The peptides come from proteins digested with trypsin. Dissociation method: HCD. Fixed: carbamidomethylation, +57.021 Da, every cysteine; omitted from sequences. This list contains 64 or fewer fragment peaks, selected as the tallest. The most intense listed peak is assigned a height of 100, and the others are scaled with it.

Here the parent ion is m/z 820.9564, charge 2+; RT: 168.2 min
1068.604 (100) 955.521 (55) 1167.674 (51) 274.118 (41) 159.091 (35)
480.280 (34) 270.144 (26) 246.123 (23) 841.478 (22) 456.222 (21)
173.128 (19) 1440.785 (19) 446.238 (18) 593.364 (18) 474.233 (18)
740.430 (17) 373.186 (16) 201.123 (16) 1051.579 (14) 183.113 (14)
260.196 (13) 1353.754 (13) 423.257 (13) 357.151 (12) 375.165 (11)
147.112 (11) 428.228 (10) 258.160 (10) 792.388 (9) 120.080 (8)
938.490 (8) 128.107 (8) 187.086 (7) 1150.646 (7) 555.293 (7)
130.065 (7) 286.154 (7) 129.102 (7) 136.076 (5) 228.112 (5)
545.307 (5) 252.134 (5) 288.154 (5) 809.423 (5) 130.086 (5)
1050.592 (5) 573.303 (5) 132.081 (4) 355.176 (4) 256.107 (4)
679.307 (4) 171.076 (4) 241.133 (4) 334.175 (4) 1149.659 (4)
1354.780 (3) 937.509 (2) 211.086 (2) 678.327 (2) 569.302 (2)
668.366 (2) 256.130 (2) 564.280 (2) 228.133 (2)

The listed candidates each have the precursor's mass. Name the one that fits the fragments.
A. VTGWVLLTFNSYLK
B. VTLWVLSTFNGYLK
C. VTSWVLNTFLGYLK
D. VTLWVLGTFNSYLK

Option C: VTSWVLNTFLGYLK. Matched b and y fragment ions: 5 for A, 6 for B, 16 for C and 5 for D.

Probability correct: 0.99
Annotated peaks:
| m/z | ion |
|---|---|
| 147.112 | y1 |
| 260.196 | y2 |
| 423.257 | y3 |
| 480.280 | y4 |
| 593.364 | y5 |
| 740.430 | y6 |
| 841.478 | y7 |
| 955.521 | y8 |
| 1068.604 | y9 |
| 1167.674 | y10 |
| 1353.754 | y11 |
| 1440.785 | y12 |
| 201.123 | b2 |
| 288.154 | b3 |
| 474.233 | b4 |
| 573.303 | b5 |
| 129.102 | y1-H2O |
| 130.086 | y1-NH3 |
| 937.509 | y8-H2O |
| 938.490 | y8-NH3 |
| 1050.592 | y9-H2O |
| 1051.579 | y9-NH3 |
| 1149.659 | y10-H2O |
| 1150.646 | y10-NH3 |
| 183.113 | b2-H2O |
| 270.144 | b3-H2O |
| 456.222 | b4-H2O |
| 555.293 | b5-H2O |
| 173.128 | a2 |
| 446.238 | a4 |
| 545.307 | a5 |
| 228.133 | int LN |
| 246.123 | int SW-CO |
| 256.107 | int SW-H2O |
| 258.160 | int WV-CO |
| 274.118 | int SW |
| 286.154 | int WV |
| 334.175 | int LGY |
| 355.176 | int SWV-H2O |
| 357.151 | int TSW-H2O |
| 373.186 | int SWV |
| 375.165 | int TSW |
| 120.080 | imm. F |
| 136.076 | imm. Y |
| 159.091 | imm. W |